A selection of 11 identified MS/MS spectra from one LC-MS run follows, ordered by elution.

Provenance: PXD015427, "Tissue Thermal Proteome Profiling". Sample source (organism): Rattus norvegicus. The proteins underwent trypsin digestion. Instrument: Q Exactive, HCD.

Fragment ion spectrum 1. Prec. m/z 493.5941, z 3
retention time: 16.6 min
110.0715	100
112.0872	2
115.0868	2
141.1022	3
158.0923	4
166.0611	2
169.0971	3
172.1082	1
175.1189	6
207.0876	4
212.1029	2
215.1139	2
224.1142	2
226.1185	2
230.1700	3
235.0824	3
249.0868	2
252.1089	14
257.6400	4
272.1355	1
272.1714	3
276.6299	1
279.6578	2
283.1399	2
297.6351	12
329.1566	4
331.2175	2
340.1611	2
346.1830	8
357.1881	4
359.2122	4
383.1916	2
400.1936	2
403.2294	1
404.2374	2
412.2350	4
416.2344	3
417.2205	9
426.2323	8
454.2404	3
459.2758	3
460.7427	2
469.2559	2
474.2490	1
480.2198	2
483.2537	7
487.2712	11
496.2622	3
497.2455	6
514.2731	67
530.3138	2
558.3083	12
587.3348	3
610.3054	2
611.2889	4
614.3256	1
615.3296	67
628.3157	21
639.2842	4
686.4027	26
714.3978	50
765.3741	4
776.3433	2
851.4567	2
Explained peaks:
175.12 y1 +R
346.18 y4 +GGG
417.22 y5 +A
514.27 y6 +P
257.64 y6++
628.32 y7 +N
765.37 y8 +H
383.19 y8++
359.21 b1 +(+229.16)-E
416.23 b2 +G
487.27 b3 +A
558.31 b4 +A
615.33 b5 +G
714.40 b6 +V
851.46 b7 +H
426.23 b7++
483.25 b8++ +N
158.09 y1-NH3
215.11 y2-NH3
272.14 y3-NH3
329.16 y4-NH3
400.19 y5-NH3
497.25 y6-NH3
611.29 y7-NH3
469.26 b3-H2O
474.25 b8-H2O++
331.22 a1
459.28 a3
530.31 a4
587.33 a5
686.40 a6
141.10 int(PA-CO)
169.10 int(PA)
212.10 int(NP)
224.11 int(HN-CO)
226.12 int(PAG)
252.11 int(HN)
283.14 int(NPA)
340.16 int(NPAG)
110.07 Imm-H
112.09 Imm-R-NH3
230.17 intact tag
Best match: (+229.16)-EGAAGVHNPAGGGR
P(correct): 99%
Monoisotopic mass: 1477.7589 Da

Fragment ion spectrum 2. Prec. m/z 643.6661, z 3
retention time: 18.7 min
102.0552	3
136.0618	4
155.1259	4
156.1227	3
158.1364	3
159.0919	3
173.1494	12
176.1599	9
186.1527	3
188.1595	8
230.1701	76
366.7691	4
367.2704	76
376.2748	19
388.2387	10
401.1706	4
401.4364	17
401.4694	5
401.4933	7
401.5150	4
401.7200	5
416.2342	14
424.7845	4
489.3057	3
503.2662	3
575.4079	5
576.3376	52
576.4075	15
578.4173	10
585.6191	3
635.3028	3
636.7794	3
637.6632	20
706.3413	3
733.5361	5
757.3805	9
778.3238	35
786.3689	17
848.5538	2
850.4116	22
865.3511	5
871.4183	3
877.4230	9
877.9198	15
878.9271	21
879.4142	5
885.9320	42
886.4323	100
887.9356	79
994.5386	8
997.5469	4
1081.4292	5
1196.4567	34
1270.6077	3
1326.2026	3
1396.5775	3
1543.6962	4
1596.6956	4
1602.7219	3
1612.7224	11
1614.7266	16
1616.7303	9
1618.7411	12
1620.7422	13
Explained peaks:
376.27 y1 +K(+229.16)
733.54 y2 +K(+229.16)
367.27 y2++
848.55 y3 +D
424.78 y3++
489.31 y4++ +E
576.34 y6++ +SS
757.38 y9++ +SC(+57.02)D
416.23 b2 +(+229.16)-GE
503.27 b3 +S
778.32 b5 +C(+57.02)D
865.35 b6 +S
1081.43 b8 +SE
1196.46 b9 +D
388.24 a2
637.66 parent-H2O+++
102.06 Imm-E
230.17 intact tag
Best match: (+229.16)-GESC(+57.02)DSSEDK(+229.16)K(+229.16)
P(correct): 99%
Monoisotopic mass: 1927.9766 Da

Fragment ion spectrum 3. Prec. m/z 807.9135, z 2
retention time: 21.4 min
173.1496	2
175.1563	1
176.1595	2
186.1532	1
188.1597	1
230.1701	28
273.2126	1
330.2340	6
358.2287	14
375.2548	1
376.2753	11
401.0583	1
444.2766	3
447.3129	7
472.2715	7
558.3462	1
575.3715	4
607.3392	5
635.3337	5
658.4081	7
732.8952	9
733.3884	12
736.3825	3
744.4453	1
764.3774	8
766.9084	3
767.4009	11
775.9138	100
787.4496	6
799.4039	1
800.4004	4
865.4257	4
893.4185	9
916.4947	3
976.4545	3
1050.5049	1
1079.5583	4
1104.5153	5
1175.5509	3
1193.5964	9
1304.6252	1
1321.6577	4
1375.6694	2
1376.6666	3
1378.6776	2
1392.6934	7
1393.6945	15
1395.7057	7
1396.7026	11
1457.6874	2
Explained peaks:
376.28 y1 +K(+229.16)
447.31 y2 +A
575.37 y3 +Q
358.23 b1 +(+229.16)-Q
472.27 b2 +N
635.33 b3 +Y
764.38 b4 +E
893.42 b5 +E
558.35 y3-NH3
658.41 y4-CH4SO
787.45 y5-CH4SO
916.49 y6-CH4SO
1079.56 y7-CH4SO
1193.60 y8-CH4SO
976.45 b6-CH4SO
1104.52 b7-CH4SO
1175.55 b8-CH4SO
330.23 a1
444.28 a2
607.34 a3
736.38 a4
865.43 a5
775.91 parent-CH4SO++
799.40 parent-NH3++
230.17 intact tag
Best match: (+229.16)-QNYEEM(+15.99)QAK(+229.16)
P(correct): 99%
Monoisotopic mass: 1613.8125 Da

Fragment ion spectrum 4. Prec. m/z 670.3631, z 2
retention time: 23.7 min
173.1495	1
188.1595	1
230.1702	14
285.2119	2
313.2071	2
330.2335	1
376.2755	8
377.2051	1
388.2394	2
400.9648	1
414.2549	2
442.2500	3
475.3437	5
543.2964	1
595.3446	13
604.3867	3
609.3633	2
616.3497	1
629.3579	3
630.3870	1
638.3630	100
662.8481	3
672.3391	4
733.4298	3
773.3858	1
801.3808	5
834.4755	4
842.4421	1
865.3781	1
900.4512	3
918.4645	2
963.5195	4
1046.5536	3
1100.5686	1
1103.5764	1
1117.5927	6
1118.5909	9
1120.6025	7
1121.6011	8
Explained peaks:
376.28 y1 +K(+229.16)
475.34 y2 +V
604.39 y3 +E
733.43 y4 +E
834.48 y5 +T
963.52 y6 +E
377.21 b1 +(+229.16)-M(+15.99)
865.38 b5
442.25 b2-CH4SO
543.30 b3-CH4SO
672.34 b4-CH4SO
801.38 b5-CH4SO
900.45 b6-CH4SO
638.36 parent-CH4SO++
230.17 intact tag
Best match: (+229.16)-M(+15.99)ETEEVK(+229.16)
P(correct): 90%
Monoisotopic mass: 1338.7107 Da

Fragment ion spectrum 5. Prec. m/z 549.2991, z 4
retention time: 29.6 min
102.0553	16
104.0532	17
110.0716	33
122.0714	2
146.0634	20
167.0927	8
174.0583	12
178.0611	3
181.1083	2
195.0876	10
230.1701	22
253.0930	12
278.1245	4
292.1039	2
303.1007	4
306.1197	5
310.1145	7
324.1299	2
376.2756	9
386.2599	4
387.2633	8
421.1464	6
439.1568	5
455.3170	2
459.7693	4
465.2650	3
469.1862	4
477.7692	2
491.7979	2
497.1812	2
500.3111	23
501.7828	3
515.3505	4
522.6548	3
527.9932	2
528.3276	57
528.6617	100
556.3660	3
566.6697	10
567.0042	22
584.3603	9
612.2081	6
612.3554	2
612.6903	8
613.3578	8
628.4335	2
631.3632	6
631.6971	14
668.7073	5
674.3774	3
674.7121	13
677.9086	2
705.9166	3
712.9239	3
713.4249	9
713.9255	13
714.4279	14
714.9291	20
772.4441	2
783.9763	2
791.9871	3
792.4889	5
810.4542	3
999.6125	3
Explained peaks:
376.28 y1 +K(+229.16)
387.26 y4++ +QLR
999.61 y6 +PE
500.31 y6++
791.99 y9++ +PK(+229.16)E
528.33 y9+++
566.67 y10+++ +D
612.36 y11+++ +H
631.36 y12+++ +G
674.38 y13+++ +E
174.06 b1 +(+42.01)-M
303.10 b2 +E
497.18 b4 +GH
612.21 b5 +D
515.35 y2-NH3
628.43 y3-NH3
491.80 y6-NH3++
146.06 a1
469.19 a4
306.12 int(EGH-H2O)
310.11 int(GHD)
324.13 int(EGH)
439.16 int(EGHD)
584.36 int(PK(+229.16)E)
810.45 int(PK(+229.16)EPE)
102.06 Imm-E
104.05 Imm-M
110.07 Imm-H
230.17 intact tag
528.66 y9+++ 13C
792.49 y9++ 13C
Best match: (+42.01)-MEGHDPK(+229.16)EPEQLRK(+229.16)
P(correct): 99%
Monoisotopic mass: 2193.1618 Da

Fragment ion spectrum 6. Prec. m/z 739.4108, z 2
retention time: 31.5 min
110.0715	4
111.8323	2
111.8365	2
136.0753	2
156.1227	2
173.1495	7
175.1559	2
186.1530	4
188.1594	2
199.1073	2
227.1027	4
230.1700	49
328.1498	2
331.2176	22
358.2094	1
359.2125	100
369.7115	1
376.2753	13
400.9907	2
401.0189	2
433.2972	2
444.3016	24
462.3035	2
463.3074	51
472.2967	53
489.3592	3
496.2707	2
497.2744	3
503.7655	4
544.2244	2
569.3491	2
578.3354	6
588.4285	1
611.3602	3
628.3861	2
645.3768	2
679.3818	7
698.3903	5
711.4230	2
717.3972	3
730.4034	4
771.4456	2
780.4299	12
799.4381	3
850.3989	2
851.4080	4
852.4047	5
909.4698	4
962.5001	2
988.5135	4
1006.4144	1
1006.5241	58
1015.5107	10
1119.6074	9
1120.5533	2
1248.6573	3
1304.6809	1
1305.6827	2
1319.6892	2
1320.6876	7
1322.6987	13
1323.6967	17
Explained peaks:
376.28 y1 +K(+229.16)
463.31 y2 +S
578.34 y3 +D
679.38 y4 +T
780.43 y5 +T
909.47 y6 +E
1006.52 y7 +P
503.77 y7++
1119.61 y8 +I
359.21 b1 +(+229.16)-E
472.30 b2 +I
569.35 b3 +P
698.39 b4 +E
799.44 b5 +T
1015.51 b7 +TD
988.51 y7-H2O
331.22 a1
444.30 a2
771.45 a5
730.40 parent-H2O++
199.11 int(PE-CO)
227.10 int(PE)
328.15 int(PET)
544.22 int(PETTD)
230.17 intact tag
Best match: (+229.16)-EIPETTDSK(+229.16)
P(correct): 99%
Monoisotopic mass: 1476.8077 Da

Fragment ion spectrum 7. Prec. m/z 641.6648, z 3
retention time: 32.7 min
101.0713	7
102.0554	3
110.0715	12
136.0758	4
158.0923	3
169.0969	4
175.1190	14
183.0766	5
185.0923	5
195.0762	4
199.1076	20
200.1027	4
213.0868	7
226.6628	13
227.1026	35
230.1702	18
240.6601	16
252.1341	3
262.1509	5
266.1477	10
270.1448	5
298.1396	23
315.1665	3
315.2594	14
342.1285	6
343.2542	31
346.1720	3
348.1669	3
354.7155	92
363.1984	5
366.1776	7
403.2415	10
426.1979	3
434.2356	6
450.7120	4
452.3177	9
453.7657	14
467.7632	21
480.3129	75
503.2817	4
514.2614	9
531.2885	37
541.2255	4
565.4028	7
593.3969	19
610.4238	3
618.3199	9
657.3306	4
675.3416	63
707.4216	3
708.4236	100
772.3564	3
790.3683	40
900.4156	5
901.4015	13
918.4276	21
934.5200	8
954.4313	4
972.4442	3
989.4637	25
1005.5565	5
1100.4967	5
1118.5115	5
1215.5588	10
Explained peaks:
175.12 y1 +R
262.15 y2 +S
363.20 y3 +T
434.24 y4 +A
531.29 y5 +P
266.15 y5++
618.32 y6 +S
675.34 y7 +G
790.37 y8 +D
918.43 y9 +Q
989.46 y10 +A
1118.51 y11 +E
1215.56 y12 +P
343.25 b1 +(+229.16)-I
480.31 b2 +H
240.66 b2++
593.40 b3 +I
708.42 b4 +D
354.72 b4++
403.24 b5++ +P
934.52 b6 +E
467.76 b6++
1005.56 b7 +A
503.28 b7++
158.09 y1-NH3
346.17 y3-NH3
514.26 y5-NH3
657.33 y7-H2O
772.36 y8-H2O
900.42 y9-H2O
901.40 y9-NH3
450.71 y9-H2O++
972.44 y10-NH3
1100.50 y11-H2O
315.26 a1
452.32 a2
565.40 a3
169.10 int(PA)
185.09 int(SP)
199.11 int(PE-CO)
200.10 int(AQ)
213.09 int(DP)
227.10 int(PE)
252.13 int(PAT-H2O)
270.14 int(PAT)
298.14 int(PEA)
342.13 int(DPE)
366.18 int(HID)
426.20 int(PEAQ)
541.23 int(PEAQD)
101.07 Imm-Q
102.06 Imm-E
110.07 Imm-H
230.17 intact tag
Best match: (+229.16)-IHIDPEAQDGSPATSR
P(correct): 99%
Monoisotopic mass: 1921.9697 Da

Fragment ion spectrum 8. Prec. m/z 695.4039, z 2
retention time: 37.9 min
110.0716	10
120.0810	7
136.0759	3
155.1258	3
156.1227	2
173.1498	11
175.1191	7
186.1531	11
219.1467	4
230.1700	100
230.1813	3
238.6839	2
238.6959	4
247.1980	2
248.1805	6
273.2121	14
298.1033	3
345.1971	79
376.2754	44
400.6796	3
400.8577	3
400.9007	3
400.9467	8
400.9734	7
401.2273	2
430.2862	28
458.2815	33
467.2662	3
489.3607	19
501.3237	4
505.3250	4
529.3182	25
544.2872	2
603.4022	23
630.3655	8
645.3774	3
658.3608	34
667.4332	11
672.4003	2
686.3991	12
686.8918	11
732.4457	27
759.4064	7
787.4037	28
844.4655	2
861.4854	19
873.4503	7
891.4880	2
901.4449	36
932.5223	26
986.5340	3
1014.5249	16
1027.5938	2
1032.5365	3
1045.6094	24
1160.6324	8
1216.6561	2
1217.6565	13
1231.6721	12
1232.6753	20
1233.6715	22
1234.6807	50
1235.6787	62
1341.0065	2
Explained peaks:
376.28 y1 +K(+229.16)
489.36 y2 +L
603.40 y3 +N
732.45 y4 +E
861.49 y5 +E
932.52 y6 +A
1045.61 y7 +L
345.20 b1 +(+229.16)-D
458.28 b2 +L
529.32 b3 +A
658.36 b4 +E
787.40 b5 +E
901.44 b6 +N
1014.52 b7 +L
844.47 y5-NH3
1027.59 y7-H2O
430.29 a2
501.32 a3
630.37 a4
759.41 a5
873.45 a6
986.53 a7
686.40 parent-H2O++
686.89 parent-NH3++
230.17 intact tag
Best match: (+229.16)-DLAEENLK(+229.16)
P(correct): 99%
Monoisotopic mass: 1388.7917 Da

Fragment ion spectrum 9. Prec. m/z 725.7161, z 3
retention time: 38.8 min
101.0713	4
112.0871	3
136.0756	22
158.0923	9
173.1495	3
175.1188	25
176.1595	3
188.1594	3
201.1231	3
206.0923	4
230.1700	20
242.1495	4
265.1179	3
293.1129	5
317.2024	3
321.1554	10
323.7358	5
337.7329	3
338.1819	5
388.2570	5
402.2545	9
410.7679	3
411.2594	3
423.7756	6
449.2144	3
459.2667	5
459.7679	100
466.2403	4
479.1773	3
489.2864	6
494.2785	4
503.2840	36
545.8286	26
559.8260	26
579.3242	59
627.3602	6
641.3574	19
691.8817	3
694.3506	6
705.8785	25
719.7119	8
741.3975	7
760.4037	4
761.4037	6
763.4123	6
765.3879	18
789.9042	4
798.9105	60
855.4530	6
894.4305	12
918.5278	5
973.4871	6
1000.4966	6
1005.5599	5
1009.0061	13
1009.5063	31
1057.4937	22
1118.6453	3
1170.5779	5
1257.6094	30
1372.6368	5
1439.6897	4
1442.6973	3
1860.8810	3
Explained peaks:
175.12 y1 +R
338.18 y2 +Y
466.24 y3 +Q
579.32 y4 +L
694.35 y5 +D
765.39 y6 +A
894.43 y7 +E
1057.49 y8 +Y
1170.58 y9 +I
1257.61 y10 +S
1372.64 y11 +D
317.20 b1 +(+229.16)-S
337.73 b2++ +K(+229.16)
402.25 b3++ +E
918.53 b4 +D
459.77 b4++
1005.56 b5 +S
503.28 b5++
1118.65 b6 +I
559.83 b6++
641.36 b7++ +Y
705.88 b8++ +E
741.40 b9++ +A
798.91 b10++ +D
855.45 b11++ +L
158.09 y1-NH3
321.16 y2-NH3
449.21 y3-NH3
494.28 b5-H2O++
789.90 b10-H2O++
719.71 parent-H2O+++
201.12 int(SI)
242.15 int(LQ)
265.12 int(YE-CO)
293.11 int(YE)
479.18 int(YEAD)
101.07 Imm-Q
112.09 Imm-R-NH3
136.08 Imm-Y
230.17 intact tag
Best match: (+229.16)-SK(+229.16)EDSIYEADLQYR
P(correct): 99%
Monoisotopic mass: 2174.1261 Da

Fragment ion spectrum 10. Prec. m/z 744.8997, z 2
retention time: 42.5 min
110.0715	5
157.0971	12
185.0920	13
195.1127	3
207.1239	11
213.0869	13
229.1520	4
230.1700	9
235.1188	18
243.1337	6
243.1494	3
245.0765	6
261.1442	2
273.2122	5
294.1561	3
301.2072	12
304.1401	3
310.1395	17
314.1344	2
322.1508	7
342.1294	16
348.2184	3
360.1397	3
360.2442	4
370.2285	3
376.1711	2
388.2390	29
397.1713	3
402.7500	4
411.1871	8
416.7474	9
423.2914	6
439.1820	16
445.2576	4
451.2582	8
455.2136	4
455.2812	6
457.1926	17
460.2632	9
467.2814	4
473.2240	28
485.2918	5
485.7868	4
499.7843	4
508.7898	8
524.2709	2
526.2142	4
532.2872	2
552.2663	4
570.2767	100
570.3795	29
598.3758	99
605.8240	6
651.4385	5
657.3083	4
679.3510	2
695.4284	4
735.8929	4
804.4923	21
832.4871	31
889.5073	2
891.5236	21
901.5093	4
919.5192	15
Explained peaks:
261.14 y2 +EL
376.17 y3 +D
473.22 y4 +P
570.28 y5 +P
657.31 y6 +S
301.21 b1 +(+229.16)-A
388.24 b2 +S
485.29 b3 +P
598.38 b4 +L
695.43 b5 +P
832.49 b6 +H
416.75 b6++
919.52 b7 +S
460.26 b7++
508.79 b8++ +P
679.35 b11++ +PDE
243.13 y2-H2O
455.21 y4-H2O
552.27 y5-H2O
370.23 b2-H2O
467.28 b3-H2O
901.51 b7-H2O
451.26 b7-H2O++
499.78 b8-H2O++
605.82 b10-H2O++
273.21 a1
360.24 a2
570.38 a4
804.49 a6
891.52 a7
735.89 parent-H2O++
157.10 int(SP-CO)
185.09 int(SP)
195.11 int(PP)
207.12 int(PH-CO)
213.09 int(PD)
235.12 int(PH)
245.08 int(DE)
304.14 int(PHS-H2O)
310.14 int(PPD)
322.15 int(PHS)
342.13 int(PDE)
397.17 int(SPPD)
439.18 int(PPDE)
445.26 int(PLPH)
532.29 int(PLPHS)
110.07 Imm-H
230.17 intact tag
Best match: (+229.16)-ASPLPHSPPDEL
P(correct): 99%
Monoisotopic mass: 1487.7823 Da

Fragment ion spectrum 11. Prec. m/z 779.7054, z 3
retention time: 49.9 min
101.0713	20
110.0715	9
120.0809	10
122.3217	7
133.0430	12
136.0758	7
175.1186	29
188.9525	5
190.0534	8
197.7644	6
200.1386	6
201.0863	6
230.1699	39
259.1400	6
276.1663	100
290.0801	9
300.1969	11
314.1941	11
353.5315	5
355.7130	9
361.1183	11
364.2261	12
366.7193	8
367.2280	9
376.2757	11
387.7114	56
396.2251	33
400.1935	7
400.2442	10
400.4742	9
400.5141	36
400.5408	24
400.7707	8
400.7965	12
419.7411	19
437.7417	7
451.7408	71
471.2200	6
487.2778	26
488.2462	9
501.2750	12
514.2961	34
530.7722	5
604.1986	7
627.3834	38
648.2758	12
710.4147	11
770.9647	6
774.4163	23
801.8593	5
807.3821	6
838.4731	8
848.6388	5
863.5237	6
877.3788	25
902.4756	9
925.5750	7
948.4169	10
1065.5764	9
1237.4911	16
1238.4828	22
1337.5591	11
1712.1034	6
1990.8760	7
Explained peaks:
175.12 y1 +R
276.17 y2 +T
488.25 y4 +PD
648.28 y5 +C(+57.02)
877.38 y7 +TQ
948.42 y8 +A
1237.49 y10 +C(+57.02)E
367.23 b1 +(+229.16)-H
514.30 b2 +F
627.38 b3 +I
314.19 b3++
774.42 b4 +M(+15.99)
387.71 b4++
902.48 b5 +Q
451.74 b5++
501.28 b6++ +V
259.14 y2-NH3
471.22 y4-NH3
710.41 b4-CH4SO
838.47 b5-CH4SO
201.09 int(EA)
290.08 int(C(+57.02)E)
361.12 int(C(+57.02)EA)
101.07 Imm-Q
110.07 Imm-H
120.08 Imm-F
133.04 Imm-C(cam)
230.17 intact tag
Best match: (+229.16)-HFIM(+15.99)QVVC(+57.02)EATQC(+57.02)PDTR
P(correct): 99%
Monoisotopic mass: 2336.0914 Da